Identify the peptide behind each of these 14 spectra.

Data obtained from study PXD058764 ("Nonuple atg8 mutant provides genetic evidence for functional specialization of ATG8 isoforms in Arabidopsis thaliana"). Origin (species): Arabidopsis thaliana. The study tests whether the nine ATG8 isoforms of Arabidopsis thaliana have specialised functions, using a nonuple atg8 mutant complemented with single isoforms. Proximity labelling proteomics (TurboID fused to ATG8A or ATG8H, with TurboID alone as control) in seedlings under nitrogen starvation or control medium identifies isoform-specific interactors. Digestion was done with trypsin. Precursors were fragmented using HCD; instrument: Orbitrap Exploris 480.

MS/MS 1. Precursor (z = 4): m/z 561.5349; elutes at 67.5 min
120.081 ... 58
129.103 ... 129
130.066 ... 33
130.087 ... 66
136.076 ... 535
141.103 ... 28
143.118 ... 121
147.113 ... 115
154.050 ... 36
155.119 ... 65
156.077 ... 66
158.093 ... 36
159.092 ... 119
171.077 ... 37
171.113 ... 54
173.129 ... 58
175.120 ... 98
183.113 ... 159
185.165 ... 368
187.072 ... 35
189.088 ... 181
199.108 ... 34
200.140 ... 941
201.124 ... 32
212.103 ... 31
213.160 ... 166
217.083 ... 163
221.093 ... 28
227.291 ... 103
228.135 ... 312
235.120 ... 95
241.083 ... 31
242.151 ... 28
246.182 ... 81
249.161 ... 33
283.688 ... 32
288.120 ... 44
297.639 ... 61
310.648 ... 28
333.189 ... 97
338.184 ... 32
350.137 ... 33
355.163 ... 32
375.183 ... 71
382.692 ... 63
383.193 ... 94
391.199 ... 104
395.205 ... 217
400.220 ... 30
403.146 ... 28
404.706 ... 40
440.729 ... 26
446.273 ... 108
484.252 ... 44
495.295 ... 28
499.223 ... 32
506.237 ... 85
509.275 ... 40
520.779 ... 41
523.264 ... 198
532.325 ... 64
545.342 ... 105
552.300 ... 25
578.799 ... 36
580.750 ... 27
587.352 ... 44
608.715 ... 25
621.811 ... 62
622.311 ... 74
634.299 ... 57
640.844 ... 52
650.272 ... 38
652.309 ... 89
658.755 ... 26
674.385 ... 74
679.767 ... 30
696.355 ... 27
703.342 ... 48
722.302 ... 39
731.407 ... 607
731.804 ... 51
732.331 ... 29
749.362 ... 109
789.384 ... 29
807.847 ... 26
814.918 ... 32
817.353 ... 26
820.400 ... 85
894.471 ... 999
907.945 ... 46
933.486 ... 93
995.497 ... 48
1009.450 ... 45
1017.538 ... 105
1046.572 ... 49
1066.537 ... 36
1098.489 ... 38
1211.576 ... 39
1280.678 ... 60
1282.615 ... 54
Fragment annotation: 136.076 imm Y | 158.093 y1-NH3 | 175.120 y1 | 185.165 a2 | 213.160 b2 | 288.120 int SEA | 338.184 y2 | 355.163 int PEQ | 375.183 y6++ | 395.205 y3 | 403.146 int SEAD | 506.237 y4-NH3 | 523.264 y4 | 532.325 int PHLIA | 634.299 y5-H2O | 640.844 y11++ | 652.309 y5 | 696.355 y12-NH3++ | 732.331 y6-NH3 | 749.362 y6 | 814.918 y14++ | 820.400 y7 | 907.945 y16++ | 933.486 y8 | 1046.572 y9 | 1280.678 y11
Candidate sequences:
* IVSEADGYQPHLIAPEQGYR, secure
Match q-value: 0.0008

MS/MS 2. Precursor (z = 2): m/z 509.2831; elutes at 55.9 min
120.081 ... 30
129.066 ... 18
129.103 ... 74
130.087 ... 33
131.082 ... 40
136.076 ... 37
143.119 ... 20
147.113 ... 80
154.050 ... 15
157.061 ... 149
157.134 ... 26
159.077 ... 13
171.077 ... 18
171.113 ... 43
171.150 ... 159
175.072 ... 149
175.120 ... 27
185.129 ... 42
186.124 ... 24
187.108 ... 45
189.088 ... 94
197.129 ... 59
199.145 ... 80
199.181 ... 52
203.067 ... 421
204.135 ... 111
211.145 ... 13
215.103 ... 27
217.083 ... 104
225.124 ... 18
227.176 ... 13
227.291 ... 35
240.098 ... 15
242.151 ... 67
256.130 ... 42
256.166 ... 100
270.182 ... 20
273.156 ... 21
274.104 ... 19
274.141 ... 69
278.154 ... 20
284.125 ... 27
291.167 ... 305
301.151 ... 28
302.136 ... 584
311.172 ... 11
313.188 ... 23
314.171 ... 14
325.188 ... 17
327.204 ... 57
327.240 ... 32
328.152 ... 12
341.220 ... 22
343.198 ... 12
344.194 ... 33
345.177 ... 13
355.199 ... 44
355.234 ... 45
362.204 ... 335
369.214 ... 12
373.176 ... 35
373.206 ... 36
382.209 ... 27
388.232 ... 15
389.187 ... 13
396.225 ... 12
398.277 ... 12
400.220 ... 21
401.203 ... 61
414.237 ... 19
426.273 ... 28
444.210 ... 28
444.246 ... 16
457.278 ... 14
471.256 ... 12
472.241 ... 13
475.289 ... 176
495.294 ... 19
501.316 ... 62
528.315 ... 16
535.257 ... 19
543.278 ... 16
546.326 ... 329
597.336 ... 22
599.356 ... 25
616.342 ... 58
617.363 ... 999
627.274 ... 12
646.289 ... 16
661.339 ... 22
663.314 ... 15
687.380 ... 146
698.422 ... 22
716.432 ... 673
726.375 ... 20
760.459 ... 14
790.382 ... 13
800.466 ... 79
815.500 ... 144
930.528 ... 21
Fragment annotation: 129.103 y1-H2O | 130.087 y1-NH3 | 131.082 int AS-CO | 143.119 int VA-CO | 147.113 y1 | 157.134 int AI-CO | 159.077 int AS | 171.113 int VA | 171.150 int VV-CO | 175.072 a2 | 185.129 int AI | 186.124 y2-H2O | 187.108 y2-NH3 | 199.145 int VV | 203.067 b2 | 204.135 y2 | 215.103 int DV | 242.151 int VAA | 256.166 int AAI | 270.182 int VVA | 273.156 y3-H2O | 274.141 a3 | 284.125 b3-H2O | 291.167 y3 | 302.136 b3 | 314.171 int DVV | 327.204 int AAIA | 341.220 int VVAA | 343.198 int AIAS | 344.194 y4-H2O | 345.177 y4-NH3 | 355.234 int VAAI | 362.204 y4 | 401.203 b4 | 444.246 a5 | 457.278 y5-H2O | 472.241 b5 | 475.289 y5 | 528.315 y6-H2O | 543.278 b6 | 546.326 y6 | 599.356 y7-H2O | 617.363 y7 | 698.422 y8-H2O | 716.432 y8 | 815.500 y9 | 930.528 y10
Candidate sequences:
* SDVVAAIASGK, secure
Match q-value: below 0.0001

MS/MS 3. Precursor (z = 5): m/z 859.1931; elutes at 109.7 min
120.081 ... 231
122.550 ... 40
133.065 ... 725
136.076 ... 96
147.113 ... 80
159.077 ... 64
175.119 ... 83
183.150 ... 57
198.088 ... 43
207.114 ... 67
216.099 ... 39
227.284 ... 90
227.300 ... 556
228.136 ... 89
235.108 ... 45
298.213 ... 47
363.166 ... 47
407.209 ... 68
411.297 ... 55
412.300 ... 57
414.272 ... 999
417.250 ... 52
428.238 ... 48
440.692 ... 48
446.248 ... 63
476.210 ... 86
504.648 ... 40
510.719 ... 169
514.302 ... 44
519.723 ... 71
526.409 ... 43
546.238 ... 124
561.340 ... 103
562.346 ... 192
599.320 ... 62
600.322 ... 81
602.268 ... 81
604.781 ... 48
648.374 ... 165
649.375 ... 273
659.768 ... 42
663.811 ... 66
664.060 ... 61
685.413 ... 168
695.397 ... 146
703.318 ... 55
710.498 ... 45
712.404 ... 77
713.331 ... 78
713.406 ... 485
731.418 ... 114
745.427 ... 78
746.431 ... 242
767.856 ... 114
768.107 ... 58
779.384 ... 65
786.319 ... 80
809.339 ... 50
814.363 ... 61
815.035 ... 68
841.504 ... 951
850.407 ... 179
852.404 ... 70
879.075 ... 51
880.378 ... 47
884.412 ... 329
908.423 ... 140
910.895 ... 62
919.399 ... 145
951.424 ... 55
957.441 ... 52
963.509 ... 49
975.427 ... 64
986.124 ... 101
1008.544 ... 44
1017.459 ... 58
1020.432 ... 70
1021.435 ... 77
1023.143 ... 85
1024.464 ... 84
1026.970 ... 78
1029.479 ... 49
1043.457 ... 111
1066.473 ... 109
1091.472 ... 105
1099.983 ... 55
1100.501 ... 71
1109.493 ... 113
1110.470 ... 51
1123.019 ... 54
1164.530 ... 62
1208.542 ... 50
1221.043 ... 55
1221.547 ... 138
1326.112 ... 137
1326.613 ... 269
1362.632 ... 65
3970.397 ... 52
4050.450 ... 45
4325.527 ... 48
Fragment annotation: 120.081 imm F | 136.076 imm Y | 159.077 b2 | 175.119 y1 | 407.209 y3 | 602.268 y9++ | 809.339 b8 | 814.363 y19+++ | 880.378 b9 | 884.412 y21+++ | 910.895 y14++ | 919.399 y7 | 986.124 y24+++ | 1020.432 b11-H2O | 1021.435 b11-H2O iso1 | 1043.457 y16++ | 1066.473 y8 | 1091.472 b12-H2O | 1099.983 y17++ | 1109.493 b12 | 1208.542 b13 | 1221.043 y19++ | 1221.547 y19++ iso1 | 1326.112 y21++ | 1326.613 y21++ iso1
Candidate sequences:
* TGTSM[Oxidation]VDTAASAVQSFAPINQIHQHLC[Methylthio]AFHFYAYDMTR, probable
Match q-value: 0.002 | Species: Arabidopsis thaliana

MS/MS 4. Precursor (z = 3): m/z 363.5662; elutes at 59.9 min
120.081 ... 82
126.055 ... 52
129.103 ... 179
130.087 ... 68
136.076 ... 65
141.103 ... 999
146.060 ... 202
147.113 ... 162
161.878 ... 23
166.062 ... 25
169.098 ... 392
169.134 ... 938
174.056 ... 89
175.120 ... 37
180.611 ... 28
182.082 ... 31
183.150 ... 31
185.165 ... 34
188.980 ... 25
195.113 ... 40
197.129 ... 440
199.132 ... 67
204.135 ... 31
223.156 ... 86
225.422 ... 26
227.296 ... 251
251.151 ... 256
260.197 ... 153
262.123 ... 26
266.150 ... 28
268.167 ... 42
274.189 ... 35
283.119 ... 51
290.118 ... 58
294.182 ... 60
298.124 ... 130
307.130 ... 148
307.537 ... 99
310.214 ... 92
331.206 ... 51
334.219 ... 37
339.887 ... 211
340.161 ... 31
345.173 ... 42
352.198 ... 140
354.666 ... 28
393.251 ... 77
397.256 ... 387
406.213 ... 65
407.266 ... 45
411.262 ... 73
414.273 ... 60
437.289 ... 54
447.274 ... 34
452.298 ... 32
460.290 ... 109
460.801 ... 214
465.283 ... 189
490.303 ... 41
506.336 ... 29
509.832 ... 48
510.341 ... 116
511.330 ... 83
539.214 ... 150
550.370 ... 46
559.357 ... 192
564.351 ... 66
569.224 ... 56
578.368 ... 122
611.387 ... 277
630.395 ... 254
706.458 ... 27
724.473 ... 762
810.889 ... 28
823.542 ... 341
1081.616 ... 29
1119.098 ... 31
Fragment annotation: 129.103 y1-H2O | 130.087 y1-NH3 | 141.103 a2 | 147.113 y1 | 169.098 b2 | 169.134 int PV-CO | 195.113 int PP | 197.129 int PV | 199.132 y3++ | 223.156 int IH-CO | 251.151 int IH | 260.197 y2 | 266.150 b3 | 294.182 int PPV | 307.537 y8+++ | 310.214 int PVL | 339.887 y9+++ | 352.198 int TIH | 397.256 y3 | 407.266 int PPVL | 411.262 int PVLT | 460.290 b5-H2O | 460.801 y8++ | 465.283 int LTIH | 510.341 y4 | 611.387 y5 | 706.458 y6-H2O | 724.473 y6 | 823.542 y7
Candidate sequences:
* APPVLTIHLK, secure
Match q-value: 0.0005

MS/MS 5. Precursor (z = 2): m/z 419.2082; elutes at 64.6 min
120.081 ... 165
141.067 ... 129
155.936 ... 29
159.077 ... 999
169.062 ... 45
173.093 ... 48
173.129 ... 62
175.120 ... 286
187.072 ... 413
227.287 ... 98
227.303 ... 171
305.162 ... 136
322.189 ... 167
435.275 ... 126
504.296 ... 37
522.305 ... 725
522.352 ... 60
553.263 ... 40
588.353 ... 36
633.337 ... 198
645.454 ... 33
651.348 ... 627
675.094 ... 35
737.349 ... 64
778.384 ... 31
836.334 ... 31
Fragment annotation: 120.081 imm F | 159.077 a2 | 169.062 b2-H2O | 175.120 y1 | 187.072 b2 | 305.162 y2-NH3 | 322.189 y2 | 435.275 y3 | 504.296 y4-H2O | 522.305 y4 | 633.337 y5-H2O | 651.348 y5
Candidate sequences:
* DAESLFR, secure
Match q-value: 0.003

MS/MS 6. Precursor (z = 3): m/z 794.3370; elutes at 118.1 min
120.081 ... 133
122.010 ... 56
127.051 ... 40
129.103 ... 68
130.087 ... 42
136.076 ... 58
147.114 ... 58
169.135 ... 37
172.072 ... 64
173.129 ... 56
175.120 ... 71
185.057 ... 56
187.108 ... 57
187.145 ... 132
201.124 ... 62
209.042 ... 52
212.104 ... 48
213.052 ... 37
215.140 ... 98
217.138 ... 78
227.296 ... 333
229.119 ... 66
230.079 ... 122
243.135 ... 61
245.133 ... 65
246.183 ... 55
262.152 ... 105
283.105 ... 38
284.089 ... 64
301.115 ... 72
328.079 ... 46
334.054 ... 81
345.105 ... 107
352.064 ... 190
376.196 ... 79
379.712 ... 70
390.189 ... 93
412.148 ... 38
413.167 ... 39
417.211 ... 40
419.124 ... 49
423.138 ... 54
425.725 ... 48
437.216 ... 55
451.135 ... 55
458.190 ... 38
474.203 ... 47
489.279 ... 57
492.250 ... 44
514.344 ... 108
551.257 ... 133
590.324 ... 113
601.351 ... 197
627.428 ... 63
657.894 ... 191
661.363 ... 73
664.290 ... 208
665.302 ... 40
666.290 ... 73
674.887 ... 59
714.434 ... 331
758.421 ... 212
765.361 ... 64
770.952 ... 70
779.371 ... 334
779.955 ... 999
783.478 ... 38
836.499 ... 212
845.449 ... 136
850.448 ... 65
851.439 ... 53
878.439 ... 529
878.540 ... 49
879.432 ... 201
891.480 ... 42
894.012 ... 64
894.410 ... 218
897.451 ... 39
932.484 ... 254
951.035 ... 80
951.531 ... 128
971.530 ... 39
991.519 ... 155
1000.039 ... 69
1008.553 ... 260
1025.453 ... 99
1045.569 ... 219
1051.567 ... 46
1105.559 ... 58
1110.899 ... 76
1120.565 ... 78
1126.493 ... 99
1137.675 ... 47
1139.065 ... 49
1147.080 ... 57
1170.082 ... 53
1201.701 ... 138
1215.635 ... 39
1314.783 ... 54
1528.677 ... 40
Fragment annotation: 122.010 a1 | 129.103 y1-H2O | 130.087 y1-NH3 | 147.114 y1 | 209.042 a2 | 246.183 y2 | 334.054 b3-H2O | 352.064 b3 | 423.138 a4 | 451.135 b4 | 492.250 y4 | 894.410 y8 | 1025.453 y9 | 1126.493 y10 | 1528.677 y14
Candidate sequences:
* C[Methylthio]SDVSTTIDSSLTMVMGDDMVK, probable
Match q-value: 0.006

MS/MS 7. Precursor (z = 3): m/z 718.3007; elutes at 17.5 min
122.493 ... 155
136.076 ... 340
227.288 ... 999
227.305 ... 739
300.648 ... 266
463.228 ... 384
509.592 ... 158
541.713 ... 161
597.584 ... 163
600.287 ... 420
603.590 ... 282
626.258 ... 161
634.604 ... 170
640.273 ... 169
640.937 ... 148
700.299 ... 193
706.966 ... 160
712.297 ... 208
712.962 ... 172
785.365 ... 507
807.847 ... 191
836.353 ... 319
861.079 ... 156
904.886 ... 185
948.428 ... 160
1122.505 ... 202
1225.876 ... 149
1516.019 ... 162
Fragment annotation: 136.076 imm Y | 300.648 y6++ | 463.228 y5 | 600.287 y6 | 603.590 y19+++ | 626.258 b6 | 640.273 y13-NH3++ | 712.297 precursor-H2O+++ | 785.365 y8 | 807.847 y17++ | 836.353 y18++ | 904.886 y19++ | 948.428 y9 | 1122.505 y11
Candidate sequences:
* SEQHGSSSGSSSSYGQHGSGSR, probable
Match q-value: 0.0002 | Species: Homo sapiens

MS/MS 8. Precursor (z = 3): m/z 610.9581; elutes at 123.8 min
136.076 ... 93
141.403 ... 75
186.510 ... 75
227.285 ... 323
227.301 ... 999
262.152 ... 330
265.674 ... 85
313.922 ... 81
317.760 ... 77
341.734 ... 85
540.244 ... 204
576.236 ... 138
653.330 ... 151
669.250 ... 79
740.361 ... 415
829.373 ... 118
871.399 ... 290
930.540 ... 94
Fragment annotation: 136.076 imm Y | 262.152 y2 | 540.244 y4 | 576.236 b5 | 653.330 y5 | 740.361 y6 | 829.373 b8-H2O | 871.399 y7
Candidate sequences:
* ITMDDLGTLMSLYDSR, probable
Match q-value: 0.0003

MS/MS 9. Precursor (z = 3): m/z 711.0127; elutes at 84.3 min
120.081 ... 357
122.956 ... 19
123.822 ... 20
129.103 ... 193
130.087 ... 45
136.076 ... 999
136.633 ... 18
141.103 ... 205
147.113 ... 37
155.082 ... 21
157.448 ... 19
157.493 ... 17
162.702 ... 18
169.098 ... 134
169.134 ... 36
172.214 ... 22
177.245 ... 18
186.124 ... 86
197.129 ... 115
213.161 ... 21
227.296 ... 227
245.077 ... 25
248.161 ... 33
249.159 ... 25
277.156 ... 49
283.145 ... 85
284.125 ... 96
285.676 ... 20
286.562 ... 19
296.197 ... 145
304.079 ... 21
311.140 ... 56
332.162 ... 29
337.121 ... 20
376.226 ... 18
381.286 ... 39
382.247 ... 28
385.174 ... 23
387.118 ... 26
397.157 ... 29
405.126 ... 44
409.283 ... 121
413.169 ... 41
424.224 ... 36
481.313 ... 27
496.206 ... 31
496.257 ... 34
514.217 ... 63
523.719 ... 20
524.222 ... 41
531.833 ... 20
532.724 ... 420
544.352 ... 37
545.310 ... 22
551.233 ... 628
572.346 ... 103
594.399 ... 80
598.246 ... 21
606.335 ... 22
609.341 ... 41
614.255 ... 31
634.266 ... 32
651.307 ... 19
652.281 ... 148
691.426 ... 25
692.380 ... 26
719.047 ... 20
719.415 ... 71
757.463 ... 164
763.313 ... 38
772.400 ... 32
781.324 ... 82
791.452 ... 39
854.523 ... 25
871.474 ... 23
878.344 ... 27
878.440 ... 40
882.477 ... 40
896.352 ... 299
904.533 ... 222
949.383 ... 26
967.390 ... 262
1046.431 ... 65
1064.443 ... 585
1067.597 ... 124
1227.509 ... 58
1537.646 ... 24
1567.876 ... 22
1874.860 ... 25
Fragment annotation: 120.081 imm F | 129.103 y1-H2O | 130.087 y1-NH3 | 136.076 imm Y | 147.113 y1 | 155.082 int PG | 169.098 b2-NH3 | 169.134 int PV-CO | 186.124 b2 | 197.129 int PV | 213.161 int VL | 245.077 int DE | 248.161 y2 | 249.159 int LY-CO | 277.156 int LY | 283.145 int YF-CO | 284.125 int PAD | 296.197 int PVV | 304.079 int PGC[Methylthio] | 311.140 int YF | 332.162 int YPA | 376.226 int VLY | 382.247 b4 | 385.174 int ETPG | 397.157 y3 | 405.126 int TPGC[Methylthio] | 409.283 int PVVL | 413.169 int PADE | 424.224 int LYF | 481.313 b5 | 514.217 int PADET | 523.719 y10-H2O++ | 532.724 y10++ | 551.233 y5 | 572.346 int PVVLY | 594.399 b6 | 609.341 b11-H2O++ | 614.255 y11++ | 634.266 y6-H2O | 652.281 y6 | 719.415 int PVVLYF | 757.463 b7 | 763.313 y7-H2O | 781.324 y7 | 878.344 y8-H2O | 896.352 y8 | 904.533 b8 | 949.383 y9-H2O | 967.390 y9 | 1046.431 y10-H2O | 1064.443 y10 | 1067.597 b9 | 1227.509 y11 | 1537.646 y13
Candidate sequences:
* GKPVVLYFYPADETPGC[Methylthio]TK, secure
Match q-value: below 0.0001

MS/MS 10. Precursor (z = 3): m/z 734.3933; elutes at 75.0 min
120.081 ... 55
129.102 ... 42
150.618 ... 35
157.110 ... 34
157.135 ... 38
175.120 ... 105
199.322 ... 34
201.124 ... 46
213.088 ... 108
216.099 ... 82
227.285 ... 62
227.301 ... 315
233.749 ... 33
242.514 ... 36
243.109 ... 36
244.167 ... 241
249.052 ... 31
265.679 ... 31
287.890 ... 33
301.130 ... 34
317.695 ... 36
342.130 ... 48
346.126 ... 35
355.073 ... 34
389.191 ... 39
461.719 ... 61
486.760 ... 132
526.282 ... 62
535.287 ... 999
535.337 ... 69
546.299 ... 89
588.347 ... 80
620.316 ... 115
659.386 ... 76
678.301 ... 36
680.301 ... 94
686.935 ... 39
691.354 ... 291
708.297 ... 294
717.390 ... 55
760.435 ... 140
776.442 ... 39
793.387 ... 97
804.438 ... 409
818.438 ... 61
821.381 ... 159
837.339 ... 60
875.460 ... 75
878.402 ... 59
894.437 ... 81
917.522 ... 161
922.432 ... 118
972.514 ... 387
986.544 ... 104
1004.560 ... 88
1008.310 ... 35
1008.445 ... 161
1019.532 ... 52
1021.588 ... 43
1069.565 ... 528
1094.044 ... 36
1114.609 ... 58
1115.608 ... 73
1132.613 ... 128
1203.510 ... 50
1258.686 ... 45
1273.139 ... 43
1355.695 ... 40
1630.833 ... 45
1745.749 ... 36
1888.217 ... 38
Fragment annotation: 157.110 y1-H2O | 175.120 y1 | 201.124 int LS | 213.088 int PD | 216.099 int SQ | 486.760 y9++ | 526.282 y10-H2O++ | 535.287 y10++ | 546.299 y5 | 620.316 b7 | 659.386 y6 | 691.354 b8 | 760.435 y7 | 776.442 a9 | 804.438 b9 | 875.460 y8 | 917.522 b10 | 972.514 y9 | 986.544 b11-H2O | 1004.560 b11 | 1069.565 y10 | 1114.609 b12-H2O | 1115.608 b12-H2O iso1 | 1132.613 b12
Candidate sequences:
* GGGPTHLAILSQPPDTINGSLR, secure
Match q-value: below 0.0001

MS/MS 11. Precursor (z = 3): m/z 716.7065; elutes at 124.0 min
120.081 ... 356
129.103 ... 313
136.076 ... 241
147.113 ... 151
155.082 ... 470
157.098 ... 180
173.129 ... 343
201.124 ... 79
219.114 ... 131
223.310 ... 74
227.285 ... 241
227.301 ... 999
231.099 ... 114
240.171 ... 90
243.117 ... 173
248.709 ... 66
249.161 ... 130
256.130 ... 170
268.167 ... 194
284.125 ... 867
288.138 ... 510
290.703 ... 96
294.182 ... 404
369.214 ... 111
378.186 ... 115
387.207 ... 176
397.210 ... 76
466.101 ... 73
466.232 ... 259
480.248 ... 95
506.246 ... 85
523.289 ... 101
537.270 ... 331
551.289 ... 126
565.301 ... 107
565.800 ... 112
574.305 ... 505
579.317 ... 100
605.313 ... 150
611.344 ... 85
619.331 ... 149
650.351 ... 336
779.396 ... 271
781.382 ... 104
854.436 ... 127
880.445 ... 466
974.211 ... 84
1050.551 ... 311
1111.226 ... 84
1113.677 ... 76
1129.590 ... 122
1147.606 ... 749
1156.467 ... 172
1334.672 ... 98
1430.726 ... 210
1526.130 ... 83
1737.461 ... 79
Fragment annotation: 120.081 imm F | 129.103 a2 | 147.113 y1 | 155.082 int PG | 157.098 b2 | 219.114 int FA | 231.099 int TE | 268.167 int LPG | 284.125 int PGE | 288.138 b3 | 294.182 y2 | 369.214 int PGLT | 378.186 int MVF | 387.207 b4 | 397.210 int LPGE | 466.232 y4 | 537.270 y5 | 551.289 int PGEPGL | 565.301 y11-H2O++ | 565.800 y11-H2O++ iso1 | 574.305 y11++ | 605.313 b6 | 611.344 int PGLTEL | 650.351 y6 | 779.396 y7 | 880.445 y8 | 1050.551 y10 | 1129.590 y11-H2O | 1147.606 y11 | 1430.726 y14
Candidate sequences:
* GVMVFALPGEPGLTELAGDFK, secure
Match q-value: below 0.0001

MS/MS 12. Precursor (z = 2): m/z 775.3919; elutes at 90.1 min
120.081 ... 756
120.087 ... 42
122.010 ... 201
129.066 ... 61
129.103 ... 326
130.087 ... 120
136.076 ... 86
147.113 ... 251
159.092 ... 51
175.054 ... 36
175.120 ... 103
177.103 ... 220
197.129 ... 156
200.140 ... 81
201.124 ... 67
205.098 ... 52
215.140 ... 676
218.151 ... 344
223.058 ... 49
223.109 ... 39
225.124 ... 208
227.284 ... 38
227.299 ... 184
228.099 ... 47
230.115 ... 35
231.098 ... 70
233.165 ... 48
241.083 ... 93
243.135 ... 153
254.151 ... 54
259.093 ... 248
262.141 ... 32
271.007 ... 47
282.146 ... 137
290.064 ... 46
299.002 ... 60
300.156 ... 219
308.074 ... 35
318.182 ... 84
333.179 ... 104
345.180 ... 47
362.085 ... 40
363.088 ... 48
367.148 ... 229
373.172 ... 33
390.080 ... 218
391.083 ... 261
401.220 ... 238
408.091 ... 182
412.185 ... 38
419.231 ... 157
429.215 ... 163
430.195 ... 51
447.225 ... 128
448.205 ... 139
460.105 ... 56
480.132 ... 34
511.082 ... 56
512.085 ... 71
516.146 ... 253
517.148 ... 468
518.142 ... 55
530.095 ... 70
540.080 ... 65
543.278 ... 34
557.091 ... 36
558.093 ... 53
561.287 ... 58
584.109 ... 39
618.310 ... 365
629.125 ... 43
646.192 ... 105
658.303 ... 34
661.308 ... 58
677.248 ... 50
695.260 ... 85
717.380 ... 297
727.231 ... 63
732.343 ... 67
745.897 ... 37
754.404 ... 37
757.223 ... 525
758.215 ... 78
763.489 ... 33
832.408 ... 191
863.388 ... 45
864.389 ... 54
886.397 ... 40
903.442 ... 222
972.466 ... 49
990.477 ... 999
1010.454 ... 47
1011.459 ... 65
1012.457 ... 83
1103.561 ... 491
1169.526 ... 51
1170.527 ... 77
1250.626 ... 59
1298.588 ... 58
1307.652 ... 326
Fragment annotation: 120.081 imm F | 129.103 y1-H2O | 130.087 y1-NH3 | 147.113 y1 | 177.103 int GF-CO | 201.124 int IS | 205.098 int GF | 215.140 a2 | 225.124 b2-H2O | 243.135 b2 | 262.141 y2 | 282.146 b3-H2O | 300.156 b3 | 318.182 int IGF | 333.179 y3 | 373.172 int SADV | 419.231 a4 | 429.215 b4-H2O | 430.195 y4-H2O | 447.225 b4 | 448.205 y4 | 543.278 y5-H2O | 561.287 y5 | 618.310 y6 | 717.380 y7 | 832.408 y8 | 903.442 y9 | 972.466 y10-H2O | 990.477 y10 | 1103.561 y11 | 1250.626 y12 | 1307.652 y13
Candidate sequences:
* EIGFISADVGLDADK, secure
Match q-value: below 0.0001 | Species: Arabidopsis thaliana

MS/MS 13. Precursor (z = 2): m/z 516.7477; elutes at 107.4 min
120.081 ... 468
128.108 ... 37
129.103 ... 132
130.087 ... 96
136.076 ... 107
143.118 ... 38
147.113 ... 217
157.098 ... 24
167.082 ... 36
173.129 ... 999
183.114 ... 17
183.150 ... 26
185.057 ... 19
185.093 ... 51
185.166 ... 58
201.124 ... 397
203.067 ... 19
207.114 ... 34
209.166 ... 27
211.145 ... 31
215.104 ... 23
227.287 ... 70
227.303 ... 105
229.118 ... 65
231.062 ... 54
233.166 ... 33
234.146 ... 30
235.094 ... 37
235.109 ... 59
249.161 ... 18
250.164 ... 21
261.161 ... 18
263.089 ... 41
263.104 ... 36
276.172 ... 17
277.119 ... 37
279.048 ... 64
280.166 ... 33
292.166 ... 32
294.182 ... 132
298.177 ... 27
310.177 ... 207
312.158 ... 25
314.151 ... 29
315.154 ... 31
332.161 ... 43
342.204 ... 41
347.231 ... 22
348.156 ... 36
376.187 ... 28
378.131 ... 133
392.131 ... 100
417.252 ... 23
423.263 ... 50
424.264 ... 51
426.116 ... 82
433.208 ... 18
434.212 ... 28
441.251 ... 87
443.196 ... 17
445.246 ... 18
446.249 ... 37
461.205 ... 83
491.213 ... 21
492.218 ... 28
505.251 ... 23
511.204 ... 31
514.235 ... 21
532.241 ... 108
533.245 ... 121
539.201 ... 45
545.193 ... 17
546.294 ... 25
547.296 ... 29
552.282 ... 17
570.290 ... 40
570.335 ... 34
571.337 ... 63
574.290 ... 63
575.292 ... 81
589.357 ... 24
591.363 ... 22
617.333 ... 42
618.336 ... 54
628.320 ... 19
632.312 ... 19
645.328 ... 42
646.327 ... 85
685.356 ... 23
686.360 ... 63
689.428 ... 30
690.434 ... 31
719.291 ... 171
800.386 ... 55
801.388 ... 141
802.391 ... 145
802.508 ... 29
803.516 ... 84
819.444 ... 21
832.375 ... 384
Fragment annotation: 120.081 imm F | 129.103 y1-H2O | 130.087 y1-NH3 | 147.113 y1 | 173.129 a2 | 183.114 b2-H2O | 201.124 b2 | 235.094 int LC[Methylthio]-CO | 263.089 int LC[Methylthio] | 276.172 y2-H2O | 277.119 int EF | 279.048 int C[Methylthio]E | 294.182 y2 | 392.131 int LC[Methylthio]E | 426.116 int C[Methylthio]EF | 441.251 y3 | 539.201 int LC[Methylthio]EF | 552.282 y4-H2O | 570.290 y4 | 719.291 y5 | 832.375 y6
Candidate sequences:
* SILC[Methylthio]EFFK, secure
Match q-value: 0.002

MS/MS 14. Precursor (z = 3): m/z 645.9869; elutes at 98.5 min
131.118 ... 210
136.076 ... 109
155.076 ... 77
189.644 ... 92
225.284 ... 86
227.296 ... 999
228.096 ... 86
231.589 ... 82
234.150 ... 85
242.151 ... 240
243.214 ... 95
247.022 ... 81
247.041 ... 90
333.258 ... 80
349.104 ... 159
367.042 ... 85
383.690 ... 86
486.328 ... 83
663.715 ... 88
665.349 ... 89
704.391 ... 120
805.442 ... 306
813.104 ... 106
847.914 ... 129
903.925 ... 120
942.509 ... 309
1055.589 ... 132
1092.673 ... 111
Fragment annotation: 136.076 imm Y | 242.151 b2 | 349.104 int QAC[Methylthio] | 665.349 y11-NH3++ | 704.391 y6 | 805.442 y7 | 847.914 y14++ | 942.509 y8 | 1055.589 y9
Candidate sequences:
* LQAC[Methylthio]QQYIHTLESSLR, probable
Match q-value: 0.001